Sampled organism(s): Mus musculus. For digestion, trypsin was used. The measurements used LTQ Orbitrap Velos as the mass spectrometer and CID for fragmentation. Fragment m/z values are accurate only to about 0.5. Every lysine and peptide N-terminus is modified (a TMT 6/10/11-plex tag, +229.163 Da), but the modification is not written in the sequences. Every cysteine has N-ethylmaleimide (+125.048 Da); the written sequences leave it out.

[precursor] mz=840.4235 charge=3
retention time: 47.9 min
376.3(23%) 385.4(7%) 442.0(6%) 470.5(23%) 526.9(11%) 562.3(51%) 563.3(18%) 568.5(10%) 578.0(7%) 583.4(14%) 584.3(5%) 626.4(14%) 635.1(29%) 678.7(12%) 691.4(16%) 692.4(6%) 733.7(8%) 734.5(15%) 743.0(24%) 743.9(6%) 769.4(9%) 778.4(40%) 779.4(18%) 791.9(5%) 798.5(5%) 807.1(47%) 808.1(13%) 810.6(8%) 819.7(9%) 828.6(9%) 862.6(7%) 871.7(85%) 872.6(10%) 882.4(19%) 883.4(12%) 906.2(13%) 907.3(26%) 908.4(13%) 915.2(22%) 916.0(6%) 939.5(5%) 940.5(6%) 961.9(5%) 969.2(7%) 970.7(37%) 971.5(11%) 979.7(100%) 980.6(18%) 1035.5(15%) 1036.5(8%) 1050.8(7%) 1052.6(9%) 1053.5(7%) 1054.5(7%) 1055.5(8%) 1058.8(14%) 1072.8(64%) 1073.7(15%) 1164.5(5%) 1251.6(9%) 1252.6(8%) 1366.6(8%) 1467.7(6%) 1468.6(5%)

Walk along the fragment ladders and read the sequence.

Neutral mass 2518.249 Da (precursor m/z 840.4235, 3+).

From the C-terminus, the y series, with water plus one proton (19.018) as its origin:
y1 376.3: +357.3 = K(+229.16)
y2 562.3: +186.0 = W
y3 691.4: +129.1 = E
y4 778.4: +87.0 = S
y5 907.3: +128.9 = E
y6 1035.5: +128.2 = Q
y7 1164.5: +129.0 = E
y8 1251.6: +87.1 = S
y9 1366.6: +115.0 = D
y10 1467.7: +101.1 = T
From: last y ion; to: whole peptide (MH+); difference: 1051.6 = a gap of unknown composition

The b series goes from the N-terminus, and its starting value is a proton (1.007):
b? 769.4: +768.4 = a gap of unknown composition
b? 882.4: +113.0 = L/I
b? 939.5: +57.1 = G
b? 1052.6: +113.1 = L/I

The steps fix {768.4}LGLTDSEQESEWK, where a mass stands for residues that they leave open. L is written for L/I.

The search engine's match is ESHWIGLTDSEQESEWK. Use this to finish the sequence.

768.4 = [TMT6plex]-ESHW (calculated 768.376)
The peptide's calculated mass is 2518.238 Da.

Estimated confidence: 99%
Peak labels:
mz,ion
376.3,y1+
385.4,b4++
470.5,b6++
526.9,b7++
562.3,y2+
563.3,y2+ isotope
568.5,b8-H2O++
626.4,y8++
635.1,b9++
678.7,b10++
691.4,y3+
692.4,y3+ isotope
734.5,y10++
743.0,b11++
769.4,b4+
778.4,y4+
779.4,y4+ isotope
807.1,b12++
819.7,y12++
862.6,b13-H2O++
871.7,b13++
882.4,b5+
883.4,b5+ isotope
907.3,y5+
908.4,y5+ isotope
915.2,b14++
939.5,b6+
969.2,y14++
970.7,b15-H2O++
979.7,b15++
1035.5,y6+
1036.5,y6+ isotope
1052.6,b7+
1053.5,b7+ isotope
1072.8,b16++
1164.5,y7+
1251.6,y8+
1252.6,y8+ isotope
1366.6,y9+
1467.7,y10+
1468.6,y10+ isotope